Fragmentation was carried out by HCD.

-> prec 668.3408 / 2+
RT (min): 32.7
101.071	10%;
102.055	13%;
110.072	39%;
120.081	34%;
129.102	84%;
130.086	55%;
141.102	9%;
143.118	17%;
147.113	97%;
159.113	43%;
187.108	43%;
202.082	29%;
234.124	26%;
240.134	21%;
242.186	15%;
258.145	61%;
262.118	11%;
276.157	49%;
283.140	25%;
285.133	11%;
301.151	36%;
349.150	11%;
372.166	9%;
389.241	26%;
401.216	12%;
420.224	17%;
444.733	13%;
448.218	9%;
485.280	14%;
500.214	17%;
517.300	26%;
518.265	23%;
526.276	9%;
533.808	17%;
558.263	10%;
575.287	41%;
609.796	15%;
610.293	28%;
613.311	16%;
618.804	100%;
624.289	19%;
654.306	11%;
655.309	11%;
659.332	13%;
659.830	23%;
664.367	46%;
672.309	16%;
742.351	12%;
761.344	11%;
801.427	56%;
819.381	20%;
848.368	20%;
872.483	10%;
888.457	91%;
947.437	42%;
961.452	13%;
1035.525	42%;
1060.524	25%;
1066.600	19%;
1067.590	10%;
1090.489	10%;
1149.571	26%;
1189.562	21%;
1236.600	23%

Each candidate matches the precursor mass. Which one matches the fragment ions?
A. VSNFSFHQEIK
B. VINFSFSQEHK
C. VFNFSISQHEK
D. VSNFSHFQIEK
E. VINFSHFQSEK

(D)

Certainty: 0.99
Peak identities: 618.804 y(10)++; 147.113 y(1); 888.457 y(7); 129.102 y(1)-H2O; 258.145 y(2)-H2O; 801.427 y(6); 130.086 y(1)-NH3; 276.157 y(2); 664.367 y(5); 159.113 a(2); 187.108 b(2); 947.437 b(8); 1035.525 y(8); 575.287 y(9)++; 110.072 imm. H; 301.151 b(3); 120.081 imm. F; 202.082 internal-SN; 610.293 y(10)-NH3++; 389.241 y(3); 1149.571 y(9); 234.124 internal-NF-CO; 517.300 y(4); 283.140 b(3)-H2O; 1060.524 b(9); 1236.600 y(10); 659.830 precursor-NH3++; 518.265 y(8)++; 1189.562 b(10); 819.381 b(7); 420.224 a(4); 672.309 b(6); 609.796 y(10)-H2O++; 444.733 y(7)++; 102.055 imm. E; 659.332 precursor-H2O++; 401.216 y(6)++; 654.306 b(6)-H2O; 285.133 internal-HF; 262.118 internal-NF; 349.150 internal-SNF; 101.071 imm. Q; 526.276 internal-HFQI; 372.166 internal-FSH; 448.218 b(4)